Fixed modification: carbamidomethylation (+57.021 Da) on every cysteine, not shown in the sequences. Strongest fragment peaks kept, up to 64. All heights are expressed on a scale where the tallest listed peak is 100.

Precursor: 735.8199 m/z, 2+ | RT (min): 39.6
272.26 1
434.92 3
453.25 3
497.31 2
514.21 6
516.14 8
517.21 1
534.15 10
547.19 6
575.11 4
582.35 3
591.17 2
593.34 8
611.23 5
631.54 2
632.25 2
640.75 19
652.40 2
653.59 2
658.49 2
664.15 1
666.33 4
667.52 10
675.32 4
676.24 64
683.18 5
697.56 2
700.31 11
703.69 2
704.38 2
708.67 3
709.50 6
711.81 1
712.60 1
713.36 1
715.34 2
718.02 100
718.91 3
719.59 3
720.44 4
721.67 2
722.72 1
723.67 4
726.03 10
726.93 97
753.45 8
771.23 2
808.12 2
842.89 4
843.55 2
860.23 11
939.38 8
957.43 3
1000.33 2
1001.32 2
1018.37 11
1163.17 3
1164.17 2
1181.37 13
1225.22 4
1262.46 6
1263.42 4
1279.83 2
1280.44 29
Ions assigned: prec-H2O++ = 726.93, b11 = 1280.44, b10 = 1181.37, b9 = 1018.37, b6 = 700.31, b7 = 860.23, y8-H2O = 939.38, b5 = 514.21, b11-H2O = 1262.46, y6 = 611.23, b6-NH3 = 683.18, y8 = 957.43, y4 = 453.25, y7 = 771.23, b9-H2O = 1000.33
Peptide: LNGNDWCGTYVAT
Confidence: firm, 99%
Modified residues: only the fixed ones
Elemental formula: C63H91N17O22S
Mass error: +0.5 ppm
Specificity: one end was not made by the enzyme
Stretches of unproven order: L1-D5, G8-T9, A12-T13

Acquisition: The sample is from Verticillium longisporum. The study compares the secreted proteins (exoproteome) of the vascular plant pathogen Verticillium longisporum grown in different media, including non-plant media, pectin-rich simulated xylem medium and xylem sap extracted from Brassica napus. Pre-grown mycelium was shifted into each medium for four days, and supernatant proteins were analysed by gel-based label-free LC-MS/MS. Experimental condition: strain: Vl43; material: culture supernatant (exoproteome); medium: simulated xylem medium; time: 4 days in test medium after 4 days pre-culture. Digested with trypsin. Setup: LTQ Orbitrap Velos, CID. Low-resolution MS/MS; allow 0.5 m/z on fragment masses.